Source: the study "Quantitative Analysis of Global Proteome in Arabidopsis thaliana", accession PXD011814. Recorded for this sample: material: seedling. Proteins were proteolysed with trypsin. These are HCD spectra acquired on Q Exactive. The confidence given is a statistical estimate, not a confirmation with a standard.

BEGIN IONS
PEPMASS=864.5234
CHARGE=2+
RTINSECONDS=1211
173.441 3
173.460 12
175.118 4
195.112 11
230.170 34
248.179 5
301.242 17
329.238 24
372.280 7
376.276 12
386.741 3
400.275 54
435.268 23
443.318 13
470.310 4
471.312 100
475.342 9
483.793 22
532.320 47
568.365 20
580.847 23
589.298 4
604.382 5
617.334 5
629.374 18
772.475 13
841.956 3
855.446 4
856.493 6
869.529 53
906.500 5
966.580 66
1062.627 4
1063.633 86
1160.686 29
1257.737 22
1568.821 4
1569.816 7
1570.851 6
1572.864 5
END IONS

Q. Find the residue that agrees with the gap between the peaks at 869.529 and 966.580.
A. A residue mass of 97.053, that of proline (P), matches the observed gap of 97.051.

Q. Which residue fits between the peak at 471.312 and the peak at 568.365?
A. Subtraction gives 97.053, which matches the residue mass of proline (P) (97.053).

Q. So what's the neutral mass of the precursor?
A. Using (m/z − 1.00728) × 2, the mass is 1727.032 Da.

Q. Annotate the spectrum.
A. {"195.11": "int(PP)", "230.17": "intact tag", "301.24": "a1", "329.24": "b1", "372.28": "a2", "376.28": "y1", "400.28": "b2", "435.27": "y6 2+", "443.32": "a3", "471.31": "b3", "475.34": "y2", "483.79": "y7 2+", "532.32": "y8 2+", "568.37": "b4", "580.85": "y9 2+", "589.30": "int(PPPPAE)", "604.38": "y3", "629.37": "y10 2+", "772.48": "y5", "869.53": "y6", "966.58": "y7", "1063.63": "y8", "1160.69": "y9", "1257.74": "y10"}

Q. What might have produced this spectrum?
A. (+229.16)-VAAPPPPPPAEVK(+229.16)
ID confidence: 99%